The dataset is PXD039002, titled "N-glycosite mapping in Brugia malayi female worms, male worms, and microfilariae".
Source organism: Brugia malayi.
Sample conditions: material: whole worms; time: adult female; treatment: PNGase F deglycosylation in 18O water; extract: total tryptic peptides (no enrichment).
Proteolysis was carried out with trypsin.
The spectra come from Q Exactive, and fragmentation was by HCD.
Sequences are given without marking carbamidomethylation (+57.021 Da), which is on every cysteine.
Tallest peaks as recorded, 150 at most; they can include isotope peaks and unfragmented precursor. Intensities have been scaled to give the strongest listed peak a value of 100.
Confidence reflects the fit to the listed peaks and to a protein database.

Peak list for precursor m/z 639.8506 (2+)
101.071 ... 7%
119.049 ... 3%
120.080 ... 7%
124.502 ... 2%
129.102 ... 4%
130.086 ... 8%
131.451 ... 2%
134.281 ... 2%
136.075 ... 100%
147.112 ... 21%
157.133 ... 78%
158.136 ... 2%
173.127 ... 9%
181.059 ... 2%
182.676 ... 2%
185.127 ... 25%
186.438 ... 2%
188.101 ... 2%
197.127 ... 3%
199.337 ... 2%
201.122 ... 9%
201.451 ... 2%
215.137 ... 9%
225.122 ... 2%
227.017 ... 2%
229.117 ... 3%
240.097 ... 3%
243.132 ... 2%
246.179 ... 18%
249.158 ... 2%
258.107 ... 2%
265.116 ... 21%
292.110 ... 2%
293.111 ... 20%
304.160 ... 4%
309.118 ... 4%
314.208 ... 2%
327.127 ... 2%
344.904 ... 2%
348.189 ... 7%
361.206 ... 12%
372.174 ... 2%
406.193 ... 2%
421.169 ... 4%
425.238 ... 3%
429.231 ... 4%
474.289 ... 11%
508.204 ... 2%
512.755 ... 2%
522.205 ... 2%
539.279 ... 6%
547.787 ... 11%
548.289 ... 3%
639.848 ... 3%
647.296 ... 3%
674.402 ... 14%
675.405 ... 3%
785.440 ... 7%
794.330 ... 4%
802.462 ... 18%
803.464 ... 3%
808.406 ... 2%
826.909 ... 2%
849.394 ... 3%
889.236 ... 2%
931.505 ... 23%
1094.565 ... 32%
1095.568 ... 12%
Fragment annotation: 147.112 -> y1; 246.179 -> y2; 361.206 -> y3; 474.289 -> y4; 674.402 -> y6; 802.462 -> y7; 931.505 -> y8; 1094.565 -> y9; 547.787 -> y9^2; 185.127 -> b2; 348.189 -> b3; 129.102 -> y1-H2O; 130.086 -> y1-NH3; 785.440 -> y7-NH3; 539.279 -> y9-NH3^2; 157.133 -> a2; 639.848 -> parent^2; 173.127 -> SL-CO internal; 201.122 -> SL internal; 229.117 -> LD internal; 240.097 -> EQ-H2O internal; 258.107 -> EQ internal; 265.116 -> YE-CO internal; 293.111 -> YE internal; 314.208 -> SLL internal; 406.193 -> IYE internal; 421.169 -> YEQ internal; 429.231 -> SLLD internal; 508.204 -> YEQS internal; 101.071 -> immonium Q; 136.075 -> immonium Y; 158.136 -> a2 M+1; 548.289 -> y9^2 M+1; 675.405 -> y6 M+1; 803.464 -> y7 M+1; 1095.568 -> y9 M+1
Best candidate: AIYEQSLLDVK
Estimated probability: 0.99
Modified residues: none
Formula: C58H95N13O19
Share of listed intensity explained: 86%
Bonds covered: 8 of 10